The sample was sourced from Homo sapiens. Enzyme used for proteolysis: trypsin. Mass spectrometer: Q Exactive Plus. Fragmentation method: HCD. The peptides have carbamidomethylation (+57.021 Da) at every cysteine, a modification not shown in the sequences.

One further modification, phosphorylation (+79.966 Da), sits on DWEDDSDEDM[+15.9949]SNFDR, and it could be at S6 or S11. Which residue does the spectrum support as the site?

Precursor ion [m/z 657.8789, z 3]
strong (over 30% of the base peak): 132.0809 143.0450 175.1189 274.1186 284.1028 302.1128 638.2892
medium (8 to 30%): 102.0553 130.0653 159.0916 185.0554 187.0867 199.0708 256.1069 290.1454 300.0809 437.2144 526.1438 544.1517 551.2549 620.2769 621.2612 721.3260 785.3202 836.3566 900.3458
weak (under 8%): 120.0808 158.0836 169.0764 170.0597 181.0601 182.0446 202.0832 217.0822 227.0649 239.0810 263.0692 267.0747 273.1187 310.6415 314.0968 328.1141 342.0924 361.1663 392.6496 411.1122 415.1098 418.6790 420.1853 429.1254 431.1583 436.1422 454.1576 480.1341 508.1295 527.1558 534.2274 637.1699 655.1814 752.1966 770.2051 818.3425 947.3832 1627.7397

There is a fit between y5 at 638.2892, y6 at 785.3202 and y7 at 900.3458 and S6, and none between y5 at 638.2892, y6 at 785.3202 and y7 at 900.3458 and S11. The position is S6, as in DWEDDS[+79.9663]DEDM[+15.9949]SNFDR.

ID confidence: 0.99
Peak annotations: y1 = 175.1189 | y2 = 290.1454 | y3 = 437.2144 | y4 = 551.2549 | y5 = 638.2892 | y6 = 785.3202 | y7 = 900.3458 | b2 = 302.1128 | b3 = 431.1583 | y2-NH3 = 273.1187 | y3-NH3 = 420.1853 | y4-NH3 = 534.2274 | y5-H2O = 620.2769 | y5-NH3 = 621.2612 | y5-H2O++ = 310.6415 | y6-CH4SO = 721.3260 | y7-CH4SO = 836.3566 | b2-H2O = 284.1028 | a2 = 274.1186 | internal SN = 202.0832 | internal DM[+15.9949] = 263.0692 | imm. E = 102.0553 | imm. F = 120.0808 | imm. W = 159.0916